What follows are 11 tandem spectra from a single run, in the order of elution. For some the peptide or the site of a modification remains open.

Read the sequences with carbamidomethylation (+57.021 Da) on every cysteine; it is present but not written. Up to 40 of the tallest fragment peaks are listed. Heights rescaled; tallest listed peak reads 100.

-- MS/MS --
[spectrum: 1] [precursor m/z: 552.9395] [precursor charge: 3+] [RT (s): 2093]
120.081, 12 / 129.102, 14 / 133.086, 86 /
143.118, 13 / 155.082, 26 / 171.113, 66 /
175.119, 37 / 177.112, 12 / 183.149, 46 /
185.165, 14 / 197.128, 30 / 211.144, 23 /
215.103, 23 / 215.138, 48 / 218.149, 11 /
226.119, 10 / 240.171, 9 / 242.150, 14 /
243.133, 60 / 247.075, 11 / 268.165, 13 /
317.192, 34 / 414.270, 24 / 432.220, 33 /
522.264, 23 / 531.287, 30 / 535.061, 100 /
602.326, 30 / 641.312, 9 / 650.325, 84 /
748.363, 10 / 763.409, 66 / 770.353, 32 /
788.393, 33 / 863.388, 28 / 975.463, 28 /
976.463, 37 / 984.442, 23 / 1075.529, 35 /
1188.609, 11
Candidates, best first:
- VPMGGQAEVDAAVDAAR: 99%
Cleavages seen: 10 of 16
Protein: Alpha-ketoglutaric semialdehyde dehydrogenase xylA (xylA, A0A0H3C801)
Taxon: Caulobacter vibrioides
Order taken from the database: V1-P2, M3-A7
Fragment annotation: 175.119 -> y1, 197.128 -> b2, 242.150 -> internal AAV, 317.192 -> y3, 432.220 -> y4, 531.287 -> y5, 602.326 -> y6, 641.312 -> b7, 770.353 -> b8, 788.393 -> y8, 984.442 -> b10

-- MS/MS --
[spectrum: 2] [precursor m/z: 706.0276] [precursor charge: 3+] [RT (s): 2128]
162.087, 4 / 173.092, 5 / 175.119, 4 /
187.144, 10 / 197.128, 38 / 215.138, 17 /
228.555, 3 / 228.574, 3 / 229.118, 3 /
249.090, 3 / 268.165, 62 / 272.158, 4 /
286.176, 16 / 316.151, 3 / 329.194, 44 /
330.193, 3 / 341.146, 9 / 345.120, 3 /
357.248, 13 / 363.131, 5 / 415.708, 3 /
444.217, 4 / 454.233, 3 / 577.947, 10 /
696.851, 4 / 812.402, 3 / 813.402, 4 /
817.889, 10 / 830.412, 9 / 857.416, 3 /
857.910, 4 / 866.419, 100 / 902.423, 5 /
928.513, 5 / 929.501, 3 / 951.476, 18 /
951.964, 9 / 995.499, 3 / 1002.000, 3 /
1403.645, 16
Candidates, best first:
- ITAVPGGEIYAVDTREDGPR: 90%
Cleavages seen: 9 of 19
Protein: Myo-inositol-hexaphosphate 3-phosphohydrolase (CCNA_01353, A0A0H3C7P7)
Taxon: Caulobacter vibrioides
Order taken from the database: G6-D13, T14-E16, G18-P19
Fragment annotation: 173.092 -> internal TA, 175.119 -> y1, 187.144 -> a2, 197.128 -> b2-H2O, 215.138 -> b2, 268.165 -> b3-H2O, 286.176 -> b3, 316.151 -> internal VDT, 329.194 -> y3, 341.146 -> internal PGGE, 415.708 -> y7^2, 444.217 -> y4, 454.233 -> internal PGGEI, 812.402 -> y7-H2O, 817.889 -> y15^2, 830.412 -> y7, 857.416 -> y16-H2O^2, 857.910 -> y16-NH3^2, 866.419 -> y16^2, 951.476 -> y18^2, 1002.000 -> y19^2

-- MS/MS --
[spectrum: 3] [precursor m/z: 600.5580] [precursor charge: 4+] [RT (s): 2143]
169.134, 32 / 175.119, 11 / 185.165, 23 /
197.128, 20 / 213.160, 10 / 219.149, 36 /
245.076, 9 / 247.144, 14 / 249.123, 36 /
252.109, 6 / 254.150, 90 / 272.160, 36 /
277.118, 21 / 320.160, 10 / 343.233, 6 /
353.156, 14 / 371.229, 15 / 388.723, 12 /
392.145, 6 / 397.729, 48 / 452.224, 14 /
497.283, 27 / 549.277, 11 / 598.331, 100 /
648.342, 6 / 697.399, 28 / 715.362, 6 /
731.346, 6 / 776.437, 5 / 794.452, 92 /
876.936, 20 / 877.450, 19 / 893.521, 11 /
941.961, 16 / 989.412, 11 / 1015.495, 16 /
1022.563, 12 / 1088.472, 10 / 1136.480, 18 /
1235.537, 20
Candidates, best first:
- GTIVFEDEDGSKVEVPVTGGHVK: 90%
Cleavages seen: 9 of 22
Protein: Lysine--tRNA ligase (lysS, B8GXH3)
Taxon: Caulobacter vibrioides
Order taken from the database: G1-I3, F5-E6, D7-V13, G19-K23
Fragment annotation: 169.134 -> internal VP-CO, 185.165 -> internal IV-CO, 197.128 -> internal VP, 213.160 -> internal IV, 219.149 -> internal VF-CO, 245.076 -> internal ED, 247.144 -> internal VF, 249.123 -> internal FE-CO, 252.109 -> internal GGH, 254.150 -> b3-H2O, 272.160 -> b3, 277.118 -> internal FE, 343.233 -> a4, 353.156 -> internal TGGH, 371.229 -> b4, 388.723 -> y8-H2O^2, 392.145 -> internal FED, 397.729 -> y8^2, 497.283 -> y5, 549.277 -> internal PVTGGH, 598.331 -> y6, 697.399 -> y7, 776.437 -> y8-H2O, 794.452 -> y8, 876.936 -> y17^2, 893.521 -> y9, 1022.563 -> y10

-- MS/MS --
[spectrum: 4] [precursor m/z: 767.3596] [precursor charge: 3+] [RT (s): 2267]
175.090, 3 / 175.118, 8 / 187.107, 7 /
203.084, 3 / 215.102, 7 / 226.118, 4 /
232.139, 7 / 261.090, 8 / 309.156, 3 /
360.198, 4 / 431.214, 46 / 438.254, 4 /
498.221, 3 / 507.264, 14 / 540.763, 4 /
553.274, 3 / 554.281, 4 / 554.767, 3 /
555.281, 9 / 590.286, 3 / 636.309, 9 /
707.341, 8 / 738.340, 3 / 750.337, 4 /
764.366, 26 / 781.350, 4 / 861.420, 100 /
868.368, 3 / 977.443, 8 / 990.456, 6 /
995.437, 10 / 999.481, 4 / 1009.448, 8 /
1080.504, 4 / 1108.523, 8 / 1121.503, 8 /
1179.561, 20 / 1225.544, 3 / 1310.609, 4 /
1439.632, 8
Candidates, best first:
- VDGDITHEQLAMEPGAEFQGR: 99%
Cleavages seen: 14 of 20
Protein: Bactofilin B BacB (bacB, A0A0H3CDZ6)
Taxon: Caulobacter vibrioides
Order taken from the database: V1-D2, G3-H7, E8-Q9
Fragment annotation: 175.090 -> internal AM-CO, 175.118 -> y1, 187.107 -> a2, 203.084 -> internal AM, 215.102 -> b2, 226.118 -> internal PGA, 232.139 -> y2, 261.090 -> internal ME, 360.198 -> y3, 431.214 -> y8^2, 498.221 -> b9^2, 507.264 -> y4, 554.767 -> b10^2, 590.286 -> b11^2, 636.309 -> y5, 707.341 -> y6, 738.340 -> b7, 764.366 -> y7, 861.420 -> y8, 977.443 -> b9-H2O, 990.456 -> y9, 995.437 -> b9, 1108.523 -> b10, 1121.503 -> y10, 1179.561 -> b11, 1310.609 -> b12, 1439.632 -> b13

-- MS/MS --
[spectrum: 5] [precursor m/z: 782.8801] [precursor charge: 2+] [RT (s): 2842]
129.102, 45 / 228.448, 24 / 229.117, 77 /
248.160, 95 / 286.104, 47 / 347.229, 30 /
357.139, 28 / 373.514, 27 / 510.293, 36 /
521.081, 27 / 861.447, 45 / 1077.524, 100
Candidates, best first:
- ADNIHWQHTDVTK: 60%
Fragment annotation: 129.102 -> y1-H2O, 248.160 -> y2, 347.229 -> y3

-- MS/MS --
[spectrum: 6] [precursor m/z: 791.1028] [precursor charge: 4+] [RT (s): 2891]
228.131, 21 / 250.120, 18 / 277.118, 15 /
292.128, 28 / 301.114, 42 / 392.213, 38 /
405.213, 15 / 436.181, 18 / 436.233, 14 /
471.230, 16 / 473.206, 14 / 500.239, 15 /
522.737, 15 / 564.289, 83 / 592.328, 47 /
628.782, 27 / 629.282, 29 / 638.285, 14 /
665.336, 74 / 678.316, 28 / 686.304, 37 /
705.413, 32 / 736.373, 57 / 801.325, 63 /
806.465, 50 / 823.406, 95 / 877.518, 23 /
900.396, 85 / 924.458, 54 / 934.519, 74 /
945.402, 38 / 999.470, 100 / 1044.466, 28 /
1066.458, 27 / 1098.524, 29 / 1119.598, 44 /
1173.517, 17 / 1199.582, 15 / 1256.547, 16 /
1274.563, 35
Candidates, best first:
- ADNYFEVACDDGKGYIYQQTSATGAFNR: 90%
Cleavages seen: 7 of 27
Protein: Uncharacterized protein (CCNA_00398, A0A0H3C6R0)
Taxon: Caulobacter vibrioides
Order taken from the database: A1-N3, Y4-Q19, G24-A25, F26-R28
Fragment annotation: 301.114 -> b3, 405.213 -> internal IYQ, 436.233 -> y3, 564.289 -> y5, 665.336 -> y6, 736.373 -> y7, 823.406 -> y8, 924.458 -> y9

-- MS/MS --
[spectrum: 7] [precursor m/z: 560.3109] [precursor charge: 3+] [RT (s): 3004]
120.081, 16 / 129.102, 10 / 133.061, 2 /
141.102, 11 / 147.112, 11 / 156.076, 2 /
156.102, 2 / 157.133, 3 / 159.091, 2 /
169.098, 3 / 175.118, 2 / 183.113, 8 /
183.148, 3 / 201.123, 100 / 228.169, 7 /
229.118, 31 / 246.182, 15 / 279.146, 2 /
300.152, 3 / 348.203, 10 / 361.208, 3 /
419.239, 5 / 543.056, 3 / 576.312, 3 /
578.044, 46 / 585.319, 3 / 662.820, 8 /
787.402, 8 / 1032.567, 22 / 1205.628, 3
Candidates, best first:
- DLAPLHPGATFVVDVK: 90%
Cleavages seen: 7 of 15
Protein: Phosphomannomutase/phosphoglucomutase (CCNA_02347, A0A0H3CAF5)
Taxon: Caulobacter vibrioides
Order taken from the database: D1-L2, P4-L5, P7-V13
Fragment annotation: 120.081 -> imm. F, 129.102 -> y1-H2O, 141.102 -> internal AP-CO, 147.112 -> y1, 169.098 -> internal AP, 201.123 -> a2, 228.169 -> y2-H2O, 229.118 -> b2, 246.182 -> y2, 300.152 -> b3, 348.203 -> internal PLH, 361.208 -> y3, 419.239 -> internal APLH, 576.312 -> y11-H2O^2, 585.319 -> y11^2, 1032.567 -> y10

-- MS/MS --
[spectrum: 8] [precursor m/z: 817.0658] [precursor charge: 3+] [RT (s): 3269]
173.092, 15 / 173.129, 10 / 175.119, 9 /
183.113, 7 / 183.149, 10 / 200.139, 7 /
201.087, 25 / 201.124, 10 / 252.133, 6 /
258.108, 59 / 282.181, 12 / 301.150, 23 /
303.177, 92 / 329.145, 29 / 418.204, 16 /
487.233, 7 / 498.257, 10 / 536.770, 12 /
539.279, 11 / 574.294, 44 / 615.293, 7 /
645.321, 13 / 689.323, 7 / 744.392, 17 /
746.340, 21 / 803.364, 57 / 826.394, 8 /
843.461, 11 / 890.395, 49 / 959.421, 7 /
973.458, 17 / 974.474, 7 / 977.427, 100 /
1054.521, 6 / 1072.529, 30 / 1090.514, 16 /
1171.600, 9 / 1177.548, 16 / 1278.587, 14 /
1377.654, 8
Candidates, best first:
- AEGAPIASEFVVTSISSGGDGVDQR: 99%
Cleavages seen: 19 of 24
Protein: Alkaline phosphatase (CCNA_01636, A0A0H3C7W8)
Taxon: Caulobacter vibrioides
Order taken from the database: A1-E2, P5-I6, A7-E9, G21-V22
Fragment annotation: 173.092 -> a2, 173.129 -> internal VT-CO, 175.119 -> y1, 183.113 -> internal VT-H2O, 201.087 -> b2, 201.124 -> internal VT, 258.108 -> b3, 282.181 -> internal API, 301.150 -> a4, 303.177 -> y2, 329.145 -> b4, 418.204 -> y3, 498.257 -> internal PIASE, 539.279 -> b6, 574.294 -> y5, 645.321 -> internal PIASEF, 689.323 -> y6, 746.340 -> y7, 803.364 -> y8, 826.394 -> b9, 890.395 -> y9, 959.421 -> y10-H2O, 973.458 -> b10, 977.427 -> y10, 1054.521 -> b11-H2O, 1072.529 -> b11, 1090.514 -> y11, 1171.600 -> b12, 1177.548 -> y12, 1278.587 -> y13, 1377.654 -> y14

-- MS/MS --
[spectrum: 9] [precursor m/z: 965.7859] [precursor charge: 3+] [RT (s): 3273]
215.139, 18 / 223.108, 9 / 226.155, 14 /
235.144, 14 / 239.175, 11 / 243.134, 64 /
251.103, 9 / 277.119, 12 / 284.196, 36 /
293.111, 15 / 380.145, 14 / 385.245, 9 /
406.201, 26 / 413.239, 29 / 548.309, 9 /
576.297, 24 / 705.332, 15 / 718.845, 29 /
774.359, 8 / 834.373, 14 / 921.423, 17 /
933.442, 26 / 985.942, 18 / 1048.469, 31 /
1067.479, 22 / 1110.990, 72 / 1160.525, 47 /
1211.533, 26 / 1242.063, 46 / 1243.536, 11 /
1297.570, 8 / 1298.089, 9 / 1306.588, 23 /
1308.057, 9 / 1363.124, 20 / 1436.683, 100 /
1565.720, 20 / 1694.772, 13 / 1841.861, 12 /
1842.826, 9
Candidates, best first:
- AVLEYVSYEFEEPKYDVEECIQR: 99%
Cleavages seen: 17 of 22
Protein: DNA-directed RNA polymerase subunit beta (rpoB, B8GZW7)
Taxon: Caulobacter vibrioides
Order taken from the database: A1-V2, P13-K14, C20-R23
Fragment annotation: 215.139 -> internal LE-CO, 223.108 -> internal SY-CO, 226.155 -> internal PK, 243.134 -> internal LE, 251.103 -> internal SY, 277.119 -> internal EF, 284.196 -> b3, 293.111 -> internal EY, 380.145 -> internal SYE, 385.245 -> a4, 413.239 -> b4, 548.309 -> a5, 576.297 -> b5, 705.332 -> y5, 718.845 -> y11^2, 774.359 -> y12-H2O^2, 834.373 -> y6, 921.423 -> y14^2, 933.442 -> y7, 985.942 -> y15^2, 1048.469 -> y8, 1067.479 -> y16^2, 1110.990 -> y17^2, 1160.525 -> b19^2, 1211.533 -> y9, 1242.063 -> y19^2, 1297.570 -> y20-H2O^2, 1306.588 -> y20^2, 1363.124 -> y21^2, 1436.683 -> y11, 1565.720 -> y12, 1694.772 -> y13, 1841.861 -> y14

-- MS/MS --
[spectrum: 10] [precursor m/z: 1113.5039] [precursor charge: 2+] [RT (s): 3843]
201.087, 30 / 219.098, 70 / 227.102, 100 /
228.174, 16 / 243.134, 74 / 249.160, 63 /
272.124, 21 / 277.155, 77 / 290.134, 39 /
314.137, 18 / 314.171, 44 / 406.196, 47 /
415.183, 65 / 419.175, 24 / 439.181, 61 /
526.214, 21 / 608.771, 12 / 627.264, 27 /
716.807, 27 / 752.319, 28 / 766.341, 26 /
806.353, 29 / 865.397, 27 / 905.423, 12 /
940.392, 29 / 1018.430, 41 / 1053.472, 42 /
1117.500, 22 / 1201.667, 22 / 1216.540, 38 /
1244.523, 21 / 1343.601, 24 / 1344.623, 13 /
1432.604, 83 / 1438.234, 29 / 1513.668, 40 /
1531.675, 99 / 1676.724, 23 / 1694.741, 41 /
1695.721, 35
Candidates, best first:
- TSPEPDPSELYTDVYLEAAE: 99%
Cleavages seen: 11 of 19
Protein: Pyruvate dehydrogenase E1 component subunit alpha (pdhA, A0A0H3C8U6)
Taxon: Caulobacter vibrioides
Order taken from the database: T1-E4, P5-D6, P7-E9, T12-D13, A19-E20
Fragment annotation: 201.087 -> y2-H2O, 219.098 -> y2, 227.102 -> internal PE, 243.134 -> internal EL, 249.160 -> internal LY-CO, 272.124 -> y3-H2O, 277.155 -> internal LY, 290.134 -> y3, 314.137 -> internal SPE, 314.171 -> internal LEA, 406.196 -> internal ELY, 415.183 -> b4, 419.175 -> y4, 439.181 -> internal PEPD, 526.214 -> internal PDPSE, 627.264 -> b6, 940.392 -> b9, 1053.472 -> b10, 1216.540 -> b11, 1432.604 -> b13, 1513.668 -> b14-H2O, 1531.675 -> b14, 1676.724 -> b15-H2O, 1694.741 -> b15

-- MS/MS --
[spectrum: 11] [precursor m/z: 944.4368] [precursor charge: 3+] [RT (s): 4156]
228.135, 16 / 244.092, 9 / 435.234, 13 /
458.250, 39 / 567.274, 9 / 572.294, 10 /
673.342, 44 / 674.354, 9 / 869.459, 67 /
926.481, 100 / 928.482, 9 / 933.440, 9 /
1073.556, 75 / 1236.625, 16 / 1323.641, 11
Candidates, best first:
- LNLDQFAMGSSNETSYFGPVTNPWR: 90%
Cleavages seen: 10 of 24
Protein: Glutamyl-tRNA(Gln) amidotransferase subunit A (gatA, B8GZJ5)
Taxon: Caulobacter vibrioides
Order taken from the database: L1-N2, L3-M8, G9-T14, P19-V20, P23-R25
Fragment annotation: 228.135 -> b2, 244.092 -> internal DQ, 435.234 -> y7^2, 458.250 -> y3, 567.274 -> b5-NH3, 572.294 -> y4, 673.342 -> y5, 869.459 -> y7, 926.481 -> y8, 933.440 -> b8, 1073.556 -> y9, 1236.625 -> y10, 1323.641 -> y11

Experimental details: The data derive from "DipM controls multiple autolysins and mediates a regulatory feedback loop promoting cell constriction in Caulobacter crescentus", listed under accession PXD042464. The specimen is from Caulobacter vibrioides. Conditions of this sample: strain: NA1000 derivative; material: cells; extract: anti-FLAG co-immunoprecipitation after formaldehyde crosslinking. The protein sample was treated with trypsin for digestion. The instrument in this experiment was Q Exactive Plus; ions were fragmented by HCD.